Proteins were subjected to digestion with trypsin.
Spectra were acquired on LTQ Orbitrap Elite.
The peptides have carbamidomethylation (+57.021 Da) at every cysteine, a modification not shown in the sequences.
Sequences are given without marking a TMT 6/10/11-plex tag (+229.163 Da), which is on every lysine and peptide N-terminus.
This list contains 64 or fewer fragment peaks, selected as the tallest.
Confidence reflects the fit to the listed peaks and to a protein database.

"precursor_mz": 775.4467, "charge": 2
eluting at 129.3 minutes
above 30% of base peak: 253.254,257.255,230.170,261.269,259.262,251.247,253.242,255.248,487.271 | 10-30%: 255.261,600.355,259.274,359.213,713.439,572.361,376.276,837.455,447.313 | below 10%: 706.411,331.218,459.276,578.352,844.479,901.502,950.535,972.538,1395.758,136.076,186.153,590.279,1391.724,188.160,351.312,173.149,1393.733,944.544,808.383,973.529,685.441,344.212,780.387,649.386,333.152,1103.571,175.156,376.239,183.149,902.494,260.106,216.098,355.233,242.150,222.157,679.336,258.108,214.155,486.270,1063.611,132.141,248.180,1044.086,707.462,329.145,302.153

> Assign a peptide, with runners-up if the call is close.
EQLLMGAMAK - 0.99

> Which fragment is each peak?
230.170: whole tag, 260.106: int MGA, 302.153: int LMG, 331.218: a_1, 355.233: int QLL, 359.213: b_1, 376.276: y_1, 447.313: y_2, 459.276: a_2, 487.271: b_2, 572.361: a_3, 578.352: y_3, 600.355: b_3, 649.386: y_4, 685.441: a_4, 706.411: y_5, 713.439: b_4, 837.455: y_6, 844.479: b_5, 901.502: b_6, 944.544: a_7, 950.535: y_7, 972.538: b_7, 1063.611: y_8, 1103.571: b_8

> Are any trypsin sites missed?
The peptide contains none.

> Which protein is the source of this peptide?
T-complex protein 1 subunit eta (MGAL_10B032682, A0A8B6BET1), residues 437 to 446.

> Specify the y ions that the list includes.
y1, y2, y3, y4, y5, y6, y7 and y8.